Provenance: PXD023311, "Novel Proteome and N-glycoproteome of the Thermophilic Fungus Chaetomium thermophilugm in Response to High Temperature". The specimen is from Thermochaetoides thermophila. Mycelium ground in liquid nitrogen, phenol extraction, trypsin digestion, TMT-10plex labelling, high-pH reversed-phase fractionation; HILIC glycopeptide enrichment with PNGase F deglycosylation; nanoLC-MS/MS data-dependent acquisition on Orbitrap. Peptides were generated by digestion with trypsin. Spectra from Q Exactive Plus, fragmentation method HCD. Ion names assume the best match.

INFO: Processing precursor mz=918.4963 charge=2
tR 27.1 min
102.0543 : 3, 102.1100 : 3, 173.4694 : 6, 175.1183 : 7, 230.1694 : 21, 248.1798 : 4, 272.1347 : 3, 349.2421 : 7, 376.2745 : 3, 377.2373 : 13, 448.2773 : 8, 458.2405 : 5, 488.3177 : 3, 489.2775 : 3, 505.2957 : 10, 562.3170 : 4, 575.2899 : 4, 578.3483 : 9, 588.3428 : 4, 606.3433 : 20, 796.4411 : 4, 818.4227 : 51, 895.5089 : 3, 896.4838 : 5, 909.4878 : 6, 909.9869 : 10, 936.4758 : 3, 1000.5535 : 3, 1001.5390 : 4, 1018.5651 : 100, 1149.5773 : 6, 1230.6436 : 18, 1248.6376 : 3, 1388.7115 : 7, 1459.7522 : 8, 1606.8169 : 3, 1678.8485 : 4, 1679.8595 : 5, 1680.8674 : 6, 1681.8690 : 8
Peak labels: 175.12 is y_1, 489.28 is y_4, 588.34 is y_5, 1018.57 is y_9, 1230.64 is y_11, 1388.71 is y_13, 1459.75 is y_14, 377.24 is b_1, 448.28 is b_2, 505.30 is b_3, 606.34 is b_4, 818.42 is b_6, 1149.58 is b_9, 1248.64 is b_10, 272.13 is y_2-NH3, 1000.55 is y_9-H2O, 1001.54 is y_9-NH3, 349.24 is a_1, 578.35 is a_4, 909.49 is prec-H2O²⁺, 909.99 is prec-NH3²⁺, 230.17 is cleaved tag
Ranked matches:
- (+229.16)-FAGTPDPYAVVSLNR | 99%
Mods: a TMT 6/10/11-plex tag on the N-terminus
Precursor mass error: +0.0 ppm
Protein: Putative lipid-binding protein (CTHT_0056130, G0SC68)
Location: 458-472
Organism: Chaetomium thermophilum
Measured neutral mass: 1834.978 Da
Stretches of unproven order: P5-D6, P7-A9, S12-N14